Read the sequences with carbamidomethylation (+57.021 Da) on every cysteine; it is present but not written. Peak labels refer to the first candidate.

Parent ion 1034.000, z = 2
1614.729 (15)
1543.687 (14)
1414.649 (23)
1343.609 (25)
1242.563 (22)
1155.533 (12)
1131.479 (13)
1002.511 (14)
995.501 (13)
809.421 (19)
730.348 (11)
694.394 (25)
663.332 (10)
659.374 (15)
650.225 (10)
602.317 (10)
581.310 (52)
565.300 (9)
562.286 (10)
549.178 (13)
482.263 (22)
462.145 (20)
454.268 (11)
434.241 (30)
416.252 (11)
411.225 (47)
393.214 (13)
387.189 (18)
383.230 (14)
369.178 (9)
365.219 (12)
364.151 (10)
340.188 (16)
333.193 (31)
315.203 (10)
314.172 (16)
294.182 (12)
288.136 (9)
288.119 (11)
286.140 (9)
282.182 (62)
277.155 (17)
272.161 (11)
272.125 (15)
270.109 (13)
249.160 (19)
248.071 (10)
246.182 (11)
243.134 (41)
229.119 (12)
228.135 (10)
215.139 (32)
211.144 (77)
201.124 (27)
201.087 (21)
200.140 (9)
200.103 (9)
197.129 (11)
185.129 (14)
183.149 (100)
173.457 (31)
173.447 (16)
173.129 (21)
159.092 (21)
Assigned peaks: y2 333.193, y3 434.241, y4 581.310, y5 694.394, y6 809.421, y7 995.501, y8 1155.533, y9 1242.563, y10 1343.609, y11 1414.649, y12 1543.687, y13 1614.729, b2 243.134, b3 340.188, a2 215.139, internal-AEA 272.125, internal-PLA 282.182, internal-LAE 314.172, internal-EPLA 411.225, internal-CWD 462.145, internal-PLAEA 482.263, internal-SCWD 549.178, W immonium 159.092
Assignment: LEPLAEATSCWDIFTWK - very strong
Monoisotopic mass: 2065.9819 Da
Intensity explained: 46%
Bond coverage: 14 of 16
Taxon: Fusobacterium nucleatum
Order taken from the database: L1-E2, W16-K17

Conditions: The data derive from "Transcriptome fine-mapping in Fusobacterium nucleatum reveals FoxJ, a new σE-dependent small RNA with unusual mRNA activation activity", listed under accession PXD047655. Biological source: Fusobacterium nucleatum subsp. nucleatum ATCC 23726. Sample conditions: strain: ATCC 23726; material: cells; genome: NZ_CP028109.1. Proteins were digested with trypsin. Instrument: Orbitrap Fusion; fragmentation: HCD.